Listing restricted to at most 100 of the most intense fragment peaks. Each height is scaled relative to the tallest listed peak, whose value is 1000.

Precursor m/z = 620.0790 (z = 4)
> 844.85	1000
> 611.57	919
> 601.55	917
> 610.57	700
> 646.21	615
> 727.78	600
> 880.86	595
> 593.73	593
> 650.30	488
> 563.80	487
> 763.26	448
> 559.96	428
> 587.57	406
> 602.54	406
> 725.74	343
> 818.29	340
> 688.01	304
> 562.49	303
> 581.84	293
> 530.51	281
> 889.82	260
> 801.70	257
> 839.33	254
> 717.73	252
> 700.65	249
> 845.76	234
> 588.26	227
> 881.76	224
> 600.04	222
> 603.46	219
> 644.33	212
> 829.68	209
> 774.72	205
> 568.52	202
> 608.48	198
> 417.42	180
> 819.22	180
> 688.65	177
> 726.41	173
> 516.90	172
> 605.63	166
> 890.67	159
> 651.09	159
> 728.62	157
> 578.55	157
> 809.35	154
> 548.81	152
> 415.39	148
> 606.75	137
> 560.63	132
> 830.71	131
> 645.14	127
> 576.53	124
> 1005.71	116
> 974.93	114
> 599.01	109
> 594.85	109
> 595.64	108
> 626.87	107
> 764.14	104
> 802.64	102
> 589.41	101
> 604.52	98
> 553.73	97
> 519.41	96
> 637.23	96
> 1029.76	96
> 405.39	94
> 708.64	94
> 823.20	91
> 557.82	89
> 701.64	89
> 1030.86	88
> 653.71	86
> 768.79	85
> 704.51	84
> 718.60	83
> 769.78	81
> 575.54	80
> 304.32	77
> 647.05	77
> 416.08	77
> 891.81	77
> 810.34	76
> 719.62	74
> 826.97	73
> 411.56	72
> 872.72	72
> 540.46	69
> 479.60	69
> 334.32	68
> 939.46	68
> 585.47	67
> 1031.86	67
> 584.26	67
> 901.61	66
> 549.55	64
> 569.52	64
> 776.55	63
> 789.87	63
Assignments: {"304.32": "y2", "334.32": "b3-H2O", "417.42": "y3", "530.51": "y4", "559.96": "b15(3+)", "593.73": "b16(3+)", "601.55": "y5", "602.54": "y5+i", "650.30": "b18(3+)", "653.71": "b12(2+)", "688.01": "b19(3+)", "700.65": "y6", "701.64": "y6+i", "717.73": "b13(2+)", "725.74": "b20(3+)", "774.72": "b14(2+)", "801.70": "y7", "802.64": "y7+i", "839.33": "b15(2+)", "889.82": "b16(2+)", "939.46": "b17(2+)", "974.93": "b18(2+)"}
Likeliest peptide: TLHM[+15.9949]RPPANALSQNETVAILER (fairly confident, 90%)
Elemental formula: C105H177N33O34S; Precursor error: +0.5 ppm; Share of listed intensity explained: 29%; Bonds covered: 9 of 21; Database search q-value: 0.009; Observed mass: 2476.287 Da; Residues the ladder does not order: T1-S12, E21-R22

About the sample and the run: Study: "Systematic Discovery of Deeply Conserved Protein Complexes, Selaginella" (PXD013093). The biological material was derived from Selaginella moellendorffii. Conditions of this sample: run type: fraction series; material: green tissue; extract: native protein extract, size exclusion chromatography; fraction: SEC fraction 26. Enzymatic digestion was performed using trypsin. Acquisition was done on Orbitrap Fusion Lumos. Fragment masses are of low resolution, good to about 0.5 m/z.